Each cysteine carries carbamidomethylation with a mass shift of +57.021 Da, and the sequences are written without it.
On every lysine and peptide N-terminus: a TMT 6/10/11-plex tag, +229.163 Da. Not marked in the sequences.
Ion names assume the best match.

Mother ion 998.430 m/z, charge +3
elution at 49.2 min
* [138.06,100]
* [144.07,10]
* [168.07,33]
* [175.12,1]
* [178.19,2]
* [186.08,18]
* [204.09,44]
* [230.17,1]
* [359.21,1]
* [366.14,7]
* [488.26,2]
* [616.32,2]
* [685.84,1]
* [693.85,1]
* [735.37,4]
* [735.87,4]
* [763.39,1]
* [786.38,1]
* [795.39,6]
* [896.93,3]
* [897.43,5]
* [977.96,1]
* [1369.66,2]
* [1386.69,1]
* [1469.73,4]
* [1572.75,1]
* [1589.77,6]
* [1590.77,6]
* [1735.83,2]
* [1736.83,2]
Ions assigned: 175.12 -> y1 +R, 359.21 -> b1 +E, 488.26 -> b2 +E, 616.32 -> b3 +Q, 763.39 -> b4 +F, 138.06 -> oxonium HexNAc fragment, 144.07 -> oxonium HexNAc fragment, 168.07 -> oxonium HexNAc-2H2O, 186.08 -> oxonium HexNAc-H2O, 204.09 -> oxonium HexNAc, 366.14 -> oxonium HexHexNAc, 693.85 -> Y0++, 795.39 -> Y1++, 896.93 -> Y2++, 977.96 -> Y3++, 1386.69 -> Y0, 1589.77 -> Y1, 1735.83 -> Y1+Fuc, 230.17 -> tag ion, 897.43 -> Y2++ 13C, 1590.77 -> Y1 13C, 1736.83 -> Y1+Fuc 13C
Plausible peptides:
1. EEQFN[+1606.5867]STFR (90%)
Modifications: an N-glycan of composition HexNAc4Hex4Fuc1 on N5 | Formula: C120[13C]4H194N19[15N]O64 | Calculated monoisotopic mass: 2992.2645 Da | Explained intensity: 93% | Protein match: Immunoglobulin heavy constant gamma 2 (IGHG2, P01859) | Residues whose order the peaks leave open: N5-F8

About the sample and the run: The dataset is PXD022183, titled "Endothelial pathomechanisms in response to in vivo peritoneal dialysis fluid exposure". Source organism: Homo sapiens. Protease: trypsin. Fragmentation: HCD; instrument: Q Exactive.